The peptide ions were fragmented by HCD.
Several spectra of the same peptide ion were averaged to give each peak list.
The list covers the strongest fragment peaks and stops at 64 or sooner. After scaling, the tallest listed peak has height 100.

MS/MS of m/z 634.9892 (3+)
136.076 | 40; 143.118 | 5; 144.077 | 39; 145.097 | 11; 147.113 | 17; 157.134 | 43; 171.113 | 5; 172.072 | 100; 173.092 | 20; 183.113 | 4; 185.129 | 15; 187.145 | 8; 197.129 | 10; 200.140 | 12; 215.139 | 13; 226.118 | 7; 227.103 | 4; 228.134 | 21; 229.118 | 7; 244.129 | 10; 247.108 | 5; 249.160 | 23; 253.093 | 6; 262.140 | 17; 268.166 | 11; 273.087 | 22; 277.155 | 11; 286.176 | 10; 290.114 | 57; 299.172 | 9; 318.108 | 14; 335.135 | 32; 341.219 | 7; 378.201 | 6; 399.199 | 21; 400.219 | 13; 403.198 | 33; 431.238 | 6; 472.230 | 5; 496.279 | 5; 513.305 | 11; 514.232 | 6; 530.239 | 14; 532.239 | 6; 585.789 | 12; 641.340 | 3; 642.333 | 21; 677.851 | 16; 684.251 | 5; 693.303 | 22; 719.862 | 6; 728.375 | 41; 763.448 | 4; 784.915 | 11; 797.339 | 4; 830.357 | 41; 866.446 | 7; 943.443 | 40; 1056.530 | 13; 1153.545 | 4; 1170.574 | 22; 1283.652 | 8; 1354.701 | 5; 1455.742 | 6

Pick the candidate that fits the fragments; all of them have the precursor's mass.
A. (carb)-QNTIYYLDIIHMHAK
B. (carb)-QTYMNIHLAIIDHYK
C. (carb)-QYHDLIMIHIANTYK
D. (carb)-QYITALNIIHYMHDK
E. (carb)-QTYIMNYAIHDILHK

D fits best. Matched b and y ions: 3 for A, 3 for B, 5 for C, 21 for D and 5 for E.

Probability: 0.99
Identified fragments: {"b1": 172.072, "int(AL-CO)": 157.134, "y12^2": 728.375, "y6": 830.357, "y7": 943.443, "imm. Y": 136.076, "a1": 144.077, "b2": 335.135, "int(YI-CO)": 249.160, "y9": 1170.574, "y5": 693.303, "int(LN)": 228.134, "y3": 399.199, "y10^2": 642.333, "int(TA)": 173.092, "y2": 262.140, "y1": 147.113, "y11^2": 677.851, "int(AL)": 185.129, "b2-NH3": 318.108, "y4": 530.239, "int(IT)": 215.139, "int(TALN)": 400.219, "y8": 1056.530, "int(LN-CO)": 200.140, "y9^2": 585.789, "y13^2": 784.915, "int(TA-CO)": 145.097, "int(ITA-H2O)": 268.166, "int(YI)": 277.155, "y2-H2O": 244.129, "int(ITA)": 286.176, "int(IT-H2O)": 197.129, "int(ALN)": 299.172, "y10": 1283.652, "int(IT-CO)": 187.145, "y14^2": 866.446, "int(LNI)": 341.219, "int(HD)": 253.093, "y12": 1455.742, "y12-NH3^2": 719.862, "int(YIT)": 378.201, "b4-NH3": 532.239, "y11": 1354.701, "y7^2": 472.230, "y9-NH3": 1153.545}